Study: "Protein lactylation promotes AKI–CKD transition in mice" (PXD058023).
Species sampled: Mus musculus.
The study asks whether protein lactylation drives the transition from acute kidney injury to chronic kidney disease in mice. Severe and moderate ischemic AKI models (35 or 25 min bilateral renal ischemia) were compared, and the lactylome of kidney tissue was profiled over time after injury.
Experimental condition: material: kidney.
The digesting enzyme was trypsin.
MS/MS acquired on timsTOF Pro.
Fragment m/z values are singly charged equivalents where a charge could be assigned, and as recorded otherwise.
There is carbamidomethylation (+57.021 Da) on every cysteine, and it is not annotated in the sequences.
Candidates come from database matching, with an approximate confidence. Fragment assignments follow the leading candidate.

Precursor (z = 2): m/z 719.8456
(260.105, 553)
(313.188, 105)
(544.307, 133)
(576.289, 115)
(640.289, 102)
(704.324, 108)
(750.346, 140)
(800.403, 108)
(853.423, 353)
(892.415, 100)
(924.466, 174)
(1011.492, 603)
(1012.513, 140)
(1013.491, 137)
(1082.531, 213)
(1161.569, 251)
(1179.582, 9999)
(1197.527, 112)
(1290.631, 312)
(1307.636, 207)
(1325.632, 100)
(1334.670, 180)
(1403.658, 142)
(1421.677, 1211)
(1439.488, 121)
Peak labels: 260.105 = b2 | 800.403 = b7 | 853.423 = y5 | 924.466 = y6 | 1011.492 = y7 | 1082.531 = y8 | 1161.569 = y9-H2O | 1179.582 = y9 | 1290.631 = y10-NH3 | 1307.636 = y10
Ranked matches: {"MQPASAK(hib)WYDR": "90%"}
Calculated mass: 1437.6711 Da | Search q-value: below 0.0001 | From protein: Prostaglandin E synthase 3 (Ptges3, Q9R0Q7) | Measured neutral mass: 1437.677 Da | Order not shown by the fragments: W8-R11